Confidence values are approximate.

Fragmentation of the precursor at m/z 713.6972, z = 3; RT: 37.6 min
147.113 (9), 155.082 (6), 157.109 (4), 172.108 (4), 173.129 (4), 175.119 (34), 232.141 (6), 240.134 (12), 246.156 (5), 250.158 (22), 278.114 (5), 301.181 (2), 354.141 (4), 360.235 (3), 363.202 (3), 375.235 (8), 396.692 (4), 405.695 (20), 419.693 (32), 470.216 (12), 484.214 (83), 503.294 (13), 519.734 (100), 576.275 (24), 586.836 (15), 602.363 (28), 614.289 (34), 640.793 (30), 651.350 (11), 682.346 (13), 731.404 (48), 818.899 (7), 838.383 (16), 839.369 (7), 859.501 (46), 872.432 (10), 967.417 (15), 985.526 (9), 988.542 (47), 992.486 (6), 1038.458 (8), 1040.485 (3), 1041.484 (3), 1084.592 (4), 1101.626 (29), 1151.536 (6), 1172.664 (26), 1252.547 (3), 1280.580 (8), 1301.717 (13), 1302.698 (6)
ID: RGPTSDSHEALEKEVQSLR
Confidence: 99%
Mass error: -0.9 ppm | Explained intensity: 80% | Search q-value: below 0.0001 | Source protein: TRIO and F-actin-binding protein (Triobp, Q99KW3) | Protein's organism: Mus musculus | Order not shown by the fragments: R1-D6, S7-H8, S17-L18
Labelled peaks:
147.113 9 n/a
155.082 6 int(GP)
157.109 4 y1-H2O
172.108 4 n/a
173.129 4 n/a
175.119 34 y1
232.141 6 n/a
240.134 12 n/a
246.156 5 n/a
250.158 22 n/a
278.114 5 n/a
301.181 2 n/a
354.141 4 int(SHE)
360.235 3 n/a
363.202 3 n/a
375.235 8 y3
396.692 4 n/a
405.695 20 n/a
419.693 32 b8++
470.216 12 n/a
484.214 83 b9++
503.294 13 y4
519.734 100 b10++
576.275 24 b11++
586.836 15 y10++
602.363 28 y5
614.289 34 b6
640.793 30 b12++
651.350 11 y11++
682.346 13 n/a
731.404 48 y6
818.899 7 b15++
838.383 16 b8
839.369 7 n/a
859.501 46 y7
872.432 10 n/a
967.417 15 b9
985.526 9 n/a
988.542 47 y8
992.486 6 n/a
1038.458 8 b10
1040.485 3 n/a
1041.484 3 n/a
1084.592 4 y9-NH3
1101.626 29 y9
1151.536 6 b11
1172.664 26 y10
1252.547 3 n/a
1280.580 8 b12
1301.717 13 y11
1302.698 6 n/a

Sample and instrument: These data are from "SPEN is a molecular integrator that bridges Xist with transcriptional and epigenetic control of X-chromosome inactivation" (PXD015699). Species: Mus musculus. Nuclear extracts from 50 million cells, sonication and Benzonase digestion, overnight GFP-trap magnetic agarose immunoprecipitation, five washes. Experimental condition: material: nuclear extract; extract: GFP-trap immunoprecipitate. The digestion used trypsin. Setup: Q Exactive HF-X, HCD.